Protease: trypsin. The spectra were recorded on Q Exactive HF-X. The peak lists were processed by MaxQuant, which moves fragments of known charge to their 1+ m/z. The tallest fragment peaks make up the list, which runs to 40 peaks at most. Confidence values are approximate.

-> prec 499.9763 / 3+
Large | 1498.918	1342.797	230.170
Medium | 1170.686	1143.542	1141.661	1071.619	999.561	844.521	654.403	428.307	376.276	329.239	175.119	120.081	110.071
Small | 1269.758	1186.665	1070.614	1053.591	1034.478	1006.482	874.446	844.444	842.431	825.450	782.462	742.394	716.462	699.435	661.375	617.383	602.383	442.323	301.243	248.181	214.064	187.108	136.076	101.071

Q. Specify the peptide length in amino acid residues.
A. 9 residues.

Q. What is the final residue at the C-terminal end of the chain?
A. That is lysine (K).

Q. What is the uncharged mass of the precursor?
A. Applying (m/z − 1.00728) × 3 yields 1496.907 Da.

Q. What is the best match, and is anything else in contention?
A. (tmt)-VVPEQPSRK(tmt) (prob. 0.99)

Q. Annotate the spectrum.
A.
101.07: immonium Q
230.17: whole tag
301.24: a1
329.24: b1
376.28: y1
428.31: b2
602.38: y3-NH3
654.40: b4
699.44: y4-NH3
716.46: y4
782.46: b5
844.52: y5
1053.59: y7-NH3
1070.61: y7

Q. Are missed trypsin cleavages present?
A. No cut occurred after R8, so the count is 1.

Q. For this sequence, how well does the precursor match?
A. The calculated m/z comes out at 499.9766, for an error of -0.7 ppm.

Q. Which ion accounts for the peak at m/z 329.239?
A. The annotation at m/z 329.239 is b1, which stands for the first residue (V), charge 1+.